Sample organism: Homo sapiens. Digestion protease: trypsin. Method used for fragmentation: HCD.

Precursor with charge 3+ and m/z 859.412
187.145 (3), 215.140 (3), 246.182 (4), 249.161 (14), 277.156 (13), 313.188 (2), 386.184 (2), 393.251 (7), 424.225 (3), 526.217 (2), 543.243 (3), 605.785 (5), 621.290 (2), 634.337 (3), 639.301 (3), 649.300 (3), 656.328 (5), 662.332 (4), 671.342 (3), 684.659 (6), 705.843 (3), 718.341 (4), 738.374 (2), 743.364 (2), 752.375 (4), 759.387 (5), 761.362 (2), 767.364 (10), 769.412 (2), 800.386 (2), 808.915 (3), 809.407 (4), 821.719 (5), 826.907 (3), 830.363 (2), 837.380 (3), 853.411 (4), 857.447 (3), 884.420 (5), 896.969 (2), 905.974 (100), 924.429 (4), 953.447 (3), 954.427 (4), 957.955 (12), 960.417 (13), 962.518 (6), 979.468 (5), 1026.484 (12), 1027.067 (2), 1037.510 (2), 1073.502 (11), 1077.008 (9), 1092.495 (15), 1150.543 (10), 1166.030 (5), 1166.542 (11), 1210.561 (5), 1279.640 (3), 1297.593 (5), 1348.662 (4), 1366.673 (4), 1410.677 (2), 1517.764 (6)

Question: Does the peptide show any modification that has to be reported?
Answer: Yes: carbamidomethylation on C14.

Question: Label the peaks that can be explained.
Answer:
m/z 246.182: y2
m/z 249.161: a2
m/z 277.156: b2
m/z 386.184: internal FTH
m/z 393.251: y3
m/z 424.225: b3
m/z 605.785: y9^2
m/z 634.337: a5
m/z 649.300: y10^2
m/z 662.332: b5
m/z 671.342: y5
m/z 705.843: y11^2
m/z 718.341: y17^3
m/z 743.364: b12-18^2
m/z 752.375: b12^2
m/z 761.362: y12-18^2
m/z 767.364: y18^3
m/z 800.386: y6
m/z 808.915: b13^2
m/z 809.407: b6
m/z 821.719: y19^3
m/z 826.907: y13^2
m/z 853.411: precursor-18^3
m/z 884.420: y14^2
m/z 924.429: b7
m/z 953.447: b15^2
m/z 957.955: y15^2
m/z 960.417: y7
m/z 1026.484: y16^2
m/z 1037.510: b8
m/z 1073.502: y8
m/z 1077.008: y17^2
m/z 1092.495: b17^2
m/z 1150.543: y18^2
m/z 1166.030: b18^2
m/z 1210.561: y9
m/z 1279.640: b10
m/z 1297.593: y10
m/z 1348.662: b11-18
m/z 1366.673: b11
m/z 1410.677: y11

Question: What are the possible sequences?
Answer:
- LYFTHFDLELSHLC[Carbamidomethyl]EYDFVK: 0.99